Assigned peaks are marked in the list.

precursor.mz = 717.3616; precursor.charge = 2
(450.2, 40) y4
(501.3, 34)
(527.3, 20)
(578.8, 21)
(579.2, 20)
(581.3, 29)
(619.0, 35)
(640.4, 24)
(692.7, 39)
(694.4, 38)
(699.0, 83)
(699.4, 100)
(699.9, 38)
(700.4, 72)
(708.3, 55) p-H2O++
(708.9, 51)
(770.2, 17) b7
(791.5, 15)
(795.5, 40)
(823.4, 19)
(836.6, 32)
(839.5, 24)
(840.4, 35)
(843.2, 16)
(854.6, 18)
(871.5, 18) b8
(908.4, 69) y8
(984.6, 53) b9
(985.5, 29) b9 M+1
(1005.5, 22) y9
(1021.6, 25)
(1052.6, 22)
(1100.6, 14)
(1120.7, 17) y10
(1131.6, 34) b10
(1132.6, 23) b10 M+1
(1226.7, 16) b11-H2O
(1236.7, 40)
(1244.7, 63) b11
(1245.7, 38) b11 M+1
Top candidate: TVIDPEDTIFIGN 0.99
Modifications: none
Chemical formula: C64H100N14O23
Mass error: +0.0 ppm
Matched intensity: 35%
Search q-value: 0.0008
Protein: Single-stranded nucleic acid-binding protein (SBP1, P10080)
Protein positions: 31-43
Protein's organism: Saccharomyces cerevisiae
Specificity: one end was not made by the enzyme

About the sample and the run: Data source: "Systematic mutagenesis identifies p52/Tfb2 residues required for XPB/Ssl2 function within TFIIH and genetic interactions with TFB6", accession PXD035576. The origin of the sample is Saccharomyces cerevisiae. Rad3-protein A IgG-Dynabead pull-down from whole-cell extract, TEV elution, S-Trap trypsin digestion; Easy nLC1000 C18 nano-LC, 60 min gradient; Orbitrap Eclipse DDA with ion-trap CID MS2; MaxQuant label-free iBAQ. The sample: material: Rad3-protein A immunoprecipitate (TFIIH) from whole-cell extract; medium: CSM minus leucine; extract: IgG pull-down, TEV elution, trypsin digest. Proteins were digested with trypsin. Tandem mass spectra were obtained on Orbitrap Eclipse. Fragments were measured at unit resolution, so match them within 0.5 m/z.